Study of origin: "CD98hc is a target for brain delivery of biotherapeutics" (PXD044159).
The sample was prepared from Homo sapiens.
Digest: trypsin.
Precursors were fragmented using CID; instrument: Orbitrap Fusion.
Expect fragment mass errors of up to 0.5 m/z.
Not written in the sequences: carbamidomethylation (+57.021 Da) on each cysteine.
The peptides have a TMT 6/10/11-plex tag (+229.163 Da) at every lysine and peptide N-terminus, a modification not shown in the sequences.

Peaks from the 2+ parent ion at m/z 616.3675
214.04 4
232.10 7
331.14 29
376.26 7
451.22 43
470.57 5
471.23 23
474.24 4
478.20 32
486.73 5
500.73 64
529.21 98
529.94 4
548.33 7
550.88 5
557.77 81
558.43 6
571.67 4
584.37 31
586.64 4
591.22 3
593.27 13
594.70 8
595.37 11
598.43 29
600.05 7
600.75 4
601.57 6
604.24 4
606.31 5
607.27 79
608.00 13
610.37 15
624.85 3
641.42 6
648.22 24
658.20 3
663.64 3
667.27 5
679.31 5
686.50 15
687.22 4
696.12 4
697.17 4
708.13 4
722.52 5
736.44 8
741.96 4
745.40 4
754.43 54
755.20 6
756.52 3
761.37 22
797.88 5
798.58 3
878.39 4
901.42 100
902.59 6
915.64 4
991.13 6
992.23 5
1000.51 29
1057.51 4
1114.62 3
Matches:
1. GAIIGLM[Oxidation]VGGV - very high
Mods: oxidation on M7
Chemical formula: C52[13C]4H99N12[15N]O15S
Calculated mass: 1230.7209 Da
Intensity explained: 46%
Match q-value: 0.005
Cleavage: one end was not made by the enzyme
Annotated peaks: 214.04: y(3)-H2O, 232.10: y(3), 331.14: y(4), 471.23: b(3), 478.20: y(5), 584.37: b(4), 591.22: y(6), 607.27: prec-H2O 2+, 641.42: b(5), 648.22: y(7), 736.44: b(6)-H2O, 754.43: b(6), 761.37: y(8), 901.42: b(7), 902.59: b(7) 13C, 1000.51: b(8), 1057.51: b(9), 1114.62: b(10)